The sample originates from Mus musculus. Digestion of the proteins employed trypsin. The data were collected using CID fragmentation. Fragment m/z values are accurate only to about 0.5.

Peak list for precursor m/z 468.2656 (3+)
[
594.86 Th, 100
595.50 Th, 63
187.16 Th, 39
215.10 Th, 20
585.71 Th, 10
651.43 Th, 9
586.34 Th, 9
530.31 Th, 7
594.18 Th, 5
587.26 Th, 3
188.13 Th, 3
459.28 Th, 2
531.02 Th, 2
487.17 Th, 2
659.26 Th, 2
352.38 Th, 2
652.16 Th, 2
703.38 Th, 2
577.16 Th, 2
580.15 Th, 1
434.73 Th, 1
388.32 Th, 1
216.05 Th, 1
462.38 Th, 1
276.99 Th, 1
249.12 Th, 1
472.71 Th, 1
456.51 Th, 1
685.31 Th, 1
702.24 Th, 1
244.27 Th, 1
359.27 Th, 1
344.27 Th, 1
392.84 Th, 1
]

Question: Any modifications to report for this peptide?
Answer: The answer is yes: a heavy SILAC label on K10 and a heavy SILAC label on K12.

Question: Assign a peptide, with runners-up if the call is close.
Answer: TLEDQLSEVK[Label:13C(6)]TK[Label:13C(6)], probability 99%

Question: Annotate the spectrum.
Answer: 530.31 -> y9++; 594.86 -> y10++; 651.43 -> y11++; 215.10 -> b2; 459.28 -> b4; 587.26 -> b5; 585.71 -> y10-H2O++; 187.16 -> a2

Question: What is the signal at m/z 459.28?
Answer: m/z: 459.28 | Ion: b4 | Description: the first 4 residues (TLED), charge 1+

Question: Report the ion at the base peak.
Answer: The ion y10++ gives the peak at m/z 594.86; it corresponds to the last 10 residues (EDQLSEVKTK), charge 2+.